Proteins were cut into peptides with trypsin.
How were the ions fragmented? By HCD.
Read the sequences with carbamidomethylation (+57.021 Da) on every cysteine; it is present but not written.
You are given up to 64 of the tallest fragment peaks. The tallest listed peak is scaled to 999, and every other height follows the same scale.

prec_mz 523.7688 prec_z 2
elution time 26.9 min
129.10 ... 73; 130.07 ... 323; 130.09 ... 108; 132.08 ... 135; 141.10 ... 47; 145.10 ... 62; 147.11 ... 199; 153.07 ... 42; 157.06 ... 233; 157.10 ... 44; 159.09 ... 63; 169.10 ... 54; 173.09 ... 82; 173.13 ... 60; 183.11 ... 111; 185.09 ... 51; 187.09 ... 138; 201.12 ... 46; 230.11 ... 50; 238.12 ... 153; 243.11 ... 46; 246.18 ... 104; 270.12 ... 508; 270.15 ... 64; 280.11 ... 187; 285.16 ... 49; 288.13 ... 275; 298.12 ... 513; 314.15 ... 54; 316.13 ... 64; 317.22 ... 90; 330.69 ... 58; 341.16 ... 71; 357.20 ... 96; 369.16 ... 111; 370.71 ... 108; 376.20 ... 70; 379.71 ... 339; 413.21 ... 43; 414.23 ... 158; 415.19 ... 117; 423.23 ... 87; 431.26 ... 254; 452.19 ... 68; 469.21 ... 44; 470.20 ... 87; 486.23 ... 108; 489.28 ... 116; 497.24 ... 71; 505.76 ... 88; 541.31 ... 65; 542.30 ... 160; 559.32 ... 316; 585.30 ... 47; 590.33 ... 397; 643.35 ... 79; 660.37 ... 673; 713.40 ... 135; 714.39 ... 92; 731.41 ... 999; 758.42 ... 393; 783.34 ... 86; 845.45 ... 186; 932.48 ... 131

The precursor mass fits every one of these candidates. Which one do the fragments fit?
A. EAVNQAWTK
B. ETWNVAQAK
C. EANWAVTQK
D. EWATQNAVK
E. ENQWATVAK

D; EWATQNAVK.

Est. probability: 99%
Explained peaks: y1-H2O at 129.10, y1-NH3 at 130.09, internal AT-CO at 145.10, y1 at 147.11, immonium W at 159.09, internal AT at 173.09, internal TQ at 230.11, internal QN at 243.11, y2 at 246.18, internal NAV at 285.16, a2 at 288.13, b2-H2O at 298.12, internal QNA at 314.15, b2 at 316.13, y3 at 317.22, y6 2+ at 330.69, y7-H2O 2+ at 357.20, b3-H2O at 369.16, internal QNAV at 413.21, internal ATQN at 415.19, y4 at 431.26, b4-H2O at 470.20, y5-NH3 at 542.30, y5 at 559.32, y6-NH3 at 643.35, y6 at 660.37, y7-H2O at 713.40, y7 at 731.41, b7-H2O at 783.34